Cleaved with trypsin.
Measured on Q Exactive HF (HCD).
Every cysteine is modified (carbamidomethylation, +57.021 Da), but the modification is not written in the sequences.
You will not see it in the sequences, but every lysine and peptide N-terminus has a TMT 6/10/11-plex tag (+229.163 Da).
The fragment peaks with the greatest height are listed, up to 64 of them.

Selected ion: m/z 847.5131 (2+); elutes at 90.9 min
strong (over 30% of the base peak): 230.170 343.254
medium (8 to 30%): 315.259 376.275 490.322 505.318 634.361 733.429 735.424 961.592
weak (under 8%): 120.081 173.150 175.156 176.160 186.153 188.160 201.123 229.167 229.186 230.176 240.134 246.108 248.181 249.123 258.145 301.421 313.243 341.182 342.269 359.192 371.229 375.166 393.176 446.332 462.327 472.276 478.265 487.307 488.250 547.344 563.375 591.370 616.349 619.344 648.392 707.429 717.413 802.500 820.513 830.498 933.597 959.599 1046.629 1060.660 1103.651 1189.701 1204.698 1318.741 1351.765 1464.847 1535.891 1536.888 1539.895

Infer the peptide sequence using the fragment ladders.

The precursor ion at m/z 847.5131 carries charge 2+, so its neutral mass is 1693.012 Da.

From a start of water plus a proton (19.018), the y ions read from the C-terminal end:
y1 376.275: +357.257 = K(+229.16)
y2 505.318: +129.043 = E
y3 634.361: +129.043 = E
y4 733.429: +99.068 = V
y6 959.599: +226.170 = perhaps L/I + L/I
y7 1046.629: +87.030 = S
y8 1103.651: +57.022 = G
y9 1204.698: +101.047 = T
y10 1351.765: +147.067 = F
Gap from the last y ion to MH+: 342.25 = L/I with the terminal +229.16

b ions: N-terminus first, starting mass one proton (1.007):
b1 343.254: +342.247 = L/I with the terminal +229.16
b2 490.322: +147.068 = F
b3 591.370: +101.048 = T
b4 648.392: +57.022 = G
b5 735.424: +87.032 = S
b7 961.592: +226.168 = perhaps L/I + L/I
b8 1060.660: +99.068 = V
b9 1189.701: +129.041 = E
b10 1318.741: +129.040 = E
Gap between the last b ion and the whole peptide (MH+, less water): 357.27 = K(+229.16)

Result: LFTGS[226.168]VEEK, incomplete where a mass is shown. L = Leu or Ile.

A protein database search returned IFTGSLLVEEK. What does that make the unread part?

LL weighs 226.168, for the gap of 226.168.
The peptide's calculated mass is 1693.007 Da.

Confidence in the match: high
Interpreted peaks: 120.08 is immonium F, 201.12 is internal SL, 230.17 is tag ion, 240.13 is internal GSL-H2O, 246.11 is internal TGS, 249.12 is internal FT, 258.15 is internal GSL, 315.26 is a1, 343.25 is b1, 359.19 is internal TGSL, 371.23 is internal GSLL, 376.28 is y1, 393.18 is internal FTGS, 462.33 is a2, 487.31 is y2-H2O, 490.32 is b2, 505.32 is y2, 563.38 is a3, 591.37 is b3, 616.35 is y3-H2O, 634.36 is y3, 648.39 is b4, 707.43 is a5, 717.41 is b5-H2O, 733.43 is y4, 735.42 is b5, 830.50 is b6-H2O, 933.60 is a7, 959.60 is y6, 961.59 is b7, 1046.63 is y7, 1060.66 is b8, 1103.65 is y8, 1189.70 is b9, 1204.70 is y9, 1318.74 is b10, 1351.77 is y10